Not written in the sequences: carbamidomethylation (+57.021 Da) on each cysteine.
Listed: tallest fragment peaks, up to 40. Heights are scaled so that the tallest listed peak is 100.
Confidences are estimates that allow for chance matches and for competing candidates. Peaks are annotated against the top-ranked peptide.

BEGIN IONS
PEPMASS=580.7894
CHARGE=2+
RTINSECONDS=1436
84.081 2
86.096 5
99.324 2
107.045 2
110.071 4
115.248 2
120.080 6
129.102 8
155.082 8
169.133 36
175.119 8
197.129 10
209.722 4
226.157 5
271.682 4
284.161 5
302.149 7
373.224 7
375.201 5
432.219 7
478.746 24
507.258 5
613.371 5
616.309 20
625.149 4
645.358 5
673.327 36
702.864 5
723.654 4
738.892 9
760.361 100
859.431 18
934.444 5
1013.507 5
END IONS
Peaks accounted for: 84.08 -> imm(K-NH3), 120.08 -> imm(F), 129.10 -> y1-H2O+, 155.08 -> GP internal, 169.13 -> PV-CO internal, 197.13 -> PV internal, 284.16 -> PVS internal, 302.15 -> b3+, 375.20 -> y5+, 432.22 -> y6+, 478.75 -> y12++, 507.26 -> y13++, 616.31 -> y8+, 673.33 -> y9+, 760.36 -> y10+, 859.43 -> y11+, 1013.51 -> y13+
Best hit: FGPVSGPSGGGGGK
Confidence: very high
Mass error: +1.8 ppm
Share of listed intensity explained: 79%
Bond coverage: 8 of 13
Source protein: MIF4G domain-containing protein (TGME49_254940, S8GIF7)
Protein's organism: Toxoplasma gondii
Measured neutral mass: 1159.564 Da

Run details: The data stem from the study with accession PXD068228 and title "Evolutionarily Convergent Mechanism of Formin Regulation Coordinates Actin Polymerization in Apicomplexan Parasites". In terms of species, the sample is from Toxoplasma gondii ME49. The sample: strain: ME49; extract: in-gel tryptic digest. Protease: trypsin. Instrument: Orbitrap Eclipse.